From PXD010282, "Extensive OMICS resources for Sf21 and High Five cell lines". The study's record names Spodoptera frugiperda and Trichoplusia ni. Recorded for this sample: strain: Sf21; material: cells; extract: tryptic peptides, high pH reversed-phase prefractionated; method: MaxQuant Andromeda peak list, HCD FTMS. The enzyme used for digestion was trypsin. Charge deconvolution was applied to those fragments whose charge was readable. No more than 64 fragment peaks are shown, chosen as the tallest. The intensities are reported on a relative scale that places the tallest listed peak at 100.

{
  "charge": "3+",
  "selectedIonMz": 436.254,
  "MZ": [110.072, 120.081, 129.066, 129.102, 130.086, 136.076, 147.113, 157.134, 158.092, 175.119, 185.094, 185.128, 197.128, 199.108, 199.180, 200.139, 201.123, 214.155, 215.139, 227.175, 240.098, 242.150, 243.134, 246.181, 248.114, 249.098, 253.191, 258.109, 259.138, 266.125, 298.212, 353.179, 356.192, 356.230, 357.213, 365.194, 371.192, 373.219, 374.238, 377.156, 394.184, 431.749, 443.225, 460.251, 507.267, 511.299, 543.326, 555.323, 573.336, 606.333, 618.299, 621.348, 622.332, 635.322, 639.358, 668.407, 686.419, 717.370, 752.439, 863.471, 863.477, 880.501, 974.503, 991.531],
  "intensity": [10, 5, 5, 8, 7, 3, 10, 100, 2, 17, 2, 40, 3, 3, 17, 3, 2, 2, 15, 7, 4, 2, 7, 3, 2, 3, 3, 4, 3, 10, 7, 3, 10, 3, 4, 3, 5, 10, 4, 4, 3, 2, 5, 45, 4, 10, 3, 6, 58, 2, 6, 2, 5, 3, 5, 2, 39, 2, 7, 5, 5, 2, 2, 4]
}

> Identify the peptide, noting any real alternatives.
AILEQIQHQVK
Match confidence: 0.99

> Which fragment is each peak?
110.072: immonium H
129.102: y_1-H2O
130.086: y_1-NH3
147.113: y_1
157.134: a_2
185.128: b_2
246.181: y_2
298.212: b_3
353.179: int LEQ-H2O
356.230: y_3-H2O
357.213: y_3-NH3
365.194: int HQV
371.192: int LEQ
374.238: y_3
394.184: int QHQ
507.267: int QIQH
511.299: y_4
622.332: y_5-NH3
639.358: y_5
752.439: y_6
863.471: y_7-NH3
880.501: y_7
991.531: y_8-H2O

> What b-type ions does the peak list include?
b2 and b3.

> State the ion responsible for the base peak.
m/z 157.134 corresponds to a_2, i.e. the first 2 residues (AI), charge 1+, minus CO.